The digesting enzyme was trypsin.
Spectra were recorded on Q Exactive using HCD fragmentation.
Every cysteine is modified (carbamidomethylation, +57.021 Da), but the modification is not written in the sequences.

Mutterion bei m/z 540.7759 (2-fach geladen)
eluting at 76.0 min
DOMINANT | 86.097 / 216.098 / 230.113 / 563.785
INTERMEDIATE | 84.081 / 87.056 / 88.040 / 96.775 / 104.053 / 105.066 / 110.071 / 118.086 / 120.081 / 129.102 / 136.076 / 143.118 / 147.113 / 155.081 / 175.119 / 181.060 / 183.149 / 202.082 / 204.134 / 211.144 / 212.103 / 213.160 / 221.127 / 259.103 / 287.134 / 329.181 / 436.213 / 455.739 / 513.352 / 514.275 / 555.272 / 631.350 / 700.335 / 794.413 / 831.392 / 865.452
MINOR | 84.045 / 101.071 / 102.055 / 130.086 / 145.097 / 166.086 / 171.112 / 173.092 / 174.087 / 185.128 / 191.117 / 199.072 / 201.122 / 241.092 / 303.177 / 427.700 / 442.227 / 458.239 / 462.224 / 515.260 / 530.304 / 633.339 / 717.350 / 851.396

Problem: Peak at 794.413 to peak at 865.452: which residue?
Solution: Gap 71.039: alanine (A), residue mass 71.037.

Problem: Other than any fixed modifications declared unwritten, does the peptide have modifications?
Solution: No, there is none to report.

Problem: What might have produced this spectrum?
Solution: SQAYTNIAGR - 99%

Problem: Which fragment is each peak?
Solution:
imm. L/I 86.097
b2 216.098
y8 865.452
y1 175.119
y7 794.413
y6 631.350
b3 287.134
internal-TNI 329.181
b8-H2O 831.392
imm. Y 136.076
imm. N 87.056
imm. Q 101.071
imm. Q-NH3 84.045
b2-NH3 199.072
y3 303.177
y5 530.304

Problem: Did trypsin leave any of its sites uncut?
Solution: No site was missed.

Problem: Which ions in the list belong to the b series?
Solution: b2 and b3.

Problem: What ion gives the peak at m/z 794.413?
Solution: The ion y7 gives the peak at m/z 794.413; it corresponds to the last 7 residues (YTNIAGR), charge 1+.

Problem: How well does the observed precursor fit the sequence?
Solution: That is an error of +1.2 ppm, since the calculated m/z is 540.7753.